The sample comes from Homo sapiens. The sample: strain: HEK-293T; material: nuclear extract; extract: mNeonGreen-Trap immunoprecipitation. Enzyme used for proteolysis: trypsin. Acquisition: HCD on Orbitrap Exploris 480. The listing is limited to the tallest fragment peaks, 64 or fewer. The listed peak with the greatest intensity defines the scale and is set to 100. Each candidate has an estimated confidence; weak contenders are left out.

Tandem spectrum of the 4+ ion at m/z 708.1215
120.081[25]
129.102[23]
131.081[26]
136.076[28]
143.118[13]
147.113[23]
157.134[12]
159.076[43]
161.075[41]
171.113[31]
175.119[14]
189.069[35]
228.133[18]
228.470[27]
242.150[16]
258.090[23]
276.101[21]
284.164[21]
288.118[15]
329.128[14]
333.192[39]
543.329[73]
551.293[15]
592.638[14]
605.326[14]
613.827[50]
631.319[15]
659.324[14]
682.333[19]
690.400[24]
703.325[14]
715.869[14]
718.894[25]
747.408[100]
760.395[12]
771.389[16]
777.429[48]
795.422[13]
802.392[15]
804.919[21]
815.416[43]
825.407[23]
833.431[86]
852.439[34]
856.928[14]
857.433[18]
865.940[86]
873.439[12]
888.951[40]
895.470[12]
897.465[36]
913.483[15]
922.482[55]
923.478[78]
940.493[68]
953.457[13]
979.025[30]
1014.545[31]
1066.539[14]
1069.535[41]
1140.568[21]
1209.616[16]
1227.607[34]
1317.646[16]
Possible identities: {"AATHGLMLGALQGDGPLPAELEELRNR": 0.90}
Mods: none
Molecular formula: C121H201N37O39S
Monoisotopic mass: 2828.4603 Da
Matched intensity: 31%
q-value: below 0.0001
Taxon: Homo sapiens
Residues whose order the peaks leave open: A1-L6, P16-L17, P18-N26
Interpreted peaks:
m/z 175.119: y1
m/z 242.150: LGA internal
m/z 551.293: b6
m/z 613.827: y10++
m/z 682.333: b7
m/z 718.894: y12++
m/z 747.408: y13++
m/z 760.395: y21+++
m/z 795.422: b8
m/z 804.919: y14++
m/z 833.431: y15++
m/z 852.439: b9
m/z 888.951: y16-NH3++
m/z 897.465: y16++
m/z 923.478: b10
m/z 1209.616: y10-NH3
Looks chimeric with: GMSAEYSFPIWK/2 at m/z 708.34, with y1 147.113, b2 189.069, b3 276.101, y2 333.192, y4 543.329, y5 690.400, y6 777.429, y7 940.493, y8 1069.535, y9 1140.568, y10 1227.607